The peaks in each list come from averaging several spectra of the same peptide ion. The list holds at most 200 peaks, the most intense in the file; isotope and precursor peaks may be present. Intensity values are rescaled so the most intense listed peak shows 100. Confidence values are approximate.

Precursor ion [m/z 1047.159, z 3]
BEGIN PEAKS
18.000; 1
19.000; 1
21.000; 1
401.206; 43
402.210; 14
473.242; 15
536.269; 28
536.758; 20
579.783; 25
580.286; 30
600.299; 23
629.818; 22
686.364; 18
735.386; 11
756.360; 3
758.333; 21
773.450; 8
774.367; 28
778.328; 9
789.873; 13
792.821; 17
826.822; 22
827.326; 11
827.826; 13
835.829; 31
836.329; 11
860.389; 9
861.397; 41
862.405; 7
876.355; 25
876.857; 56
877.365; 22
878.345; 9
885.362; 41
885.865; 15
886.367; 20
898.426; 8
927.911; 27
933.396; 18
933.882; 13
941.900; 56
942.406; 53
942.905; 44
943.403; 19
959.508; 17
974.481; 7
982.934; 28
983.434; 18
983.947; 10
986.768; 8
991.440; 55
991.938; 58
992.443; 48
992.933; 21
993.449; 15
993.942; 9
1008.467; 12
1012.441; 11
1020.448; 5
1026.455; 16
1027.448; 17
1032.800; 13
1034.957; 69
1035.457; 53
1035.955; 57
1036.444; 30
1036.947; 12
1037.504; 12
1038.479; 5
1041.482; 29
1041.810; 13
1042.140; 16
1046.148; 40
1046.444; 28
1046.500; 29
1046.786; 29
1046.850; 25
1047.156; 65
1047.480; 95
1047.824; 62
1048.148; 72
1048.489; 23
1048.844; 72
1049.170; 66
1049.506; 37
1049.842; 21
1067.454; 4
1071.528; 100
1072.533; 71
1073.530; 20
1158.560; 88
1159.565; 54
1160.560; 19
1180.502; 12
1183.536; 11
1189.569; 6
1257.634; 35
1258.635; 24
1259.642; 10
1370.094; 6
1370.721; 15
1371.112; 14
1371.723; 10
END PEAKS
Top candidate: LFFHDC(+57.02)FVNGC(+57.02)DASVLVSPLSSSGAAPER (0.90)
Explained intensity: 74% | Cleavages seen: 12 of 28
Interpreted peaks:
m/z 401.206: y(3)
m/z 600.299: y(6)
m/z 774.367: y(8)
m/z 861.397: y(9)
m/z 974.481: y(10)
m/z 1071.528: y(11)
m/z 536.269: y(11)(2+)
m/z 1158.560: y(12)
m/z 579.783: y(12)(2+)
m/z 1257.634: y(13)
m/z 1370.721: y(14)
m/z 735.386: y(15)(2+)
m/z 1037.504: y(21)(2+)
m/z 1180.502: b(9)
m/z 835.829: b(14)(2+)
m/z 885.362: b(15)(2+)
m/z 941.900: b(16)(2+)
m/z 991.440: b(17)(2+)
m/z 1034.957: b(18)(2+)
m/z 1183.536: b(21)(2+)
m/z 1370.094: b(26)(2+)
m/z 756.360: y(8)-H2O
m/z 826.822: b(14)-H2O(2+)
m/z 876.355: b(15)-H2O(2+)
m/z 876.857: b(15)-NH3(2+)
m/z 933.396: b(16)-NH3(2+)
m/z 982.934: b(17)-NH3(2+)
m/z 1026.455: b(18)-NH3(2+)
m/z 1041.482: precursor-NH3(3+)
m/z 1047.156: precursor(3+)
m/z 402.210: y(3) iso1
m/z 580.286: y(12)(2+) iso1
m/z 827.326: b(14)-H2O(2+) iso1
m/z 827.826: b(14)-H2O(2+) iso2
m/z 836.329: b(14)(2+) iso1
m/z 862.405: y(9) iso1
m/z 877.365: b(15)-NH3(2+) iso1
m/z 885.865: b(15)(2+) iso1
m/z 886.367: b(15)(2+) iso2
m/z 942.406: b(16)(2+) iso1
m/z 942.905: b(16)(2+) iso2
m/z 943.403: b(16)(2+) iso3
m/z 983.434: b(17)-NH3(2+) iso1
m/z 983.947: b(17)-NH3(2+) iso2
m/z 991.938: b(17)(2+) iso1
m/z 992.443: b(17)(2+) iso2
m/z 992.933: b(17)(2+) iso3
m/z 1035.457: b(18)(2+) iso1
m/z 1035.955: b(18)(2+) iso2
m/z 1036.444: b(18)(2+) iso3
m/z 1041.810: precursor-NH3(3+) iso1
m/z 1042.140: precursor-NH3(3+) iso2
m/z 1047.480: precursor(3+) iso1
m/z 1047.824: precursor(3+) iso2
m/z 1048.148: precursor(3+) iso3
m/z 1072.533: y(11) iso1
m/z 1073.530: y(11) iso2
m/z 1159.565: y(12) iso1
m/z 1160.560: y(12) iso2
m/z 1258.635: y(13) iso1
m/z 1259.642: y(13) iso2
m/z 1371.723: y(14) iso1

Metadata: The origin of the sample is Zea mays. These are CID spectra.